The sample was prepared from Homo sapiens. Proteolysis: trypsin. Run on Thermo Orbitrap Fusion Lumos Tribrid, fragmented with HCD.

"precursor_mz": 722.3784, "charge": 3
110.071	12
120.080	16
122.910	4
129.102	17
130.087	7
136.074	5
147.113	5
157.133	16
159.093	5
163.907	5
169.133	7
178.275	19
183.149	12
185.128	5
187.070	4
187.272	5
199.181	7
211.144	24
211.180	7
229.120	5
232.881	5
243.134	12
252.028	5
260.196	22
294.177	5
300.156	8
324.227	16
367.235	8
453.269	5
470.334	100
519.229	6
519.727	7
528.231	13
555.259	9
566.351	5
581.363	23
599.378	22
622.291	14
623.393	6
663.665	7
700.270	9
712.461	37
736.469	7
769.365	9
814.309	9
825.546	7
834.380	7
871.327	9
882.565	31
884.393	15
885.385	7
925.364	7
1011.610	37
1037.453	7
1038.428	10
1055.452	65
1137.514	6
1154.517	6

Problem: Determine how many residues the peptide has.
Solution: 20 amino acid residues.

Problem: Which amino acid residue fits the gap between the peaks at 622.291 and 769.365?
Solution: Gap of 147.074 observed, consistent with residue mass 147.068 for phenylalanine (F).

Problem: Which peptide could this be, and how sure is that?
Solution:
#1 ALGNHEFDNGVEGLIEPLLK [0.99]

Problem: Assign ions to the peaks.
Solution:
- imm H, 110.07
- imm F, 120.08
- y1-18, 129.10
- y1-17, 130.09
- y1, 147.11
- a2, 157.13
- internal PL-28, 183.15
- b2, 185.13
- internal EG, 187.07
- internal PL, 211.14
- internal VE, 229.12
- internal IE, 243.13
- y2, 260.20
- internal EGL, 300.16
- internal PLL, 324.23
- internal LIEP, 453.27
- y4, 470.33
- b10-18^2+, 519.23
- b10-18^2+ M+1, 519.73
- b10^2+, 528.23
- y5-18, 581.36
- y5, 599.38
- b6, 622.29
- y6, 712.46
- b7, 769.37
- y7, 825.55
- y8, 882.57
- b8, 884.39
- y9, 1011.61
- b10-18, 1037.45
- b10-17, 1038.43
- b10, 1055.45
- b11, 1154.52

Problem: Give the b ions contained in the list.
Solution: b2, b6, b7, b8, b10 and b11.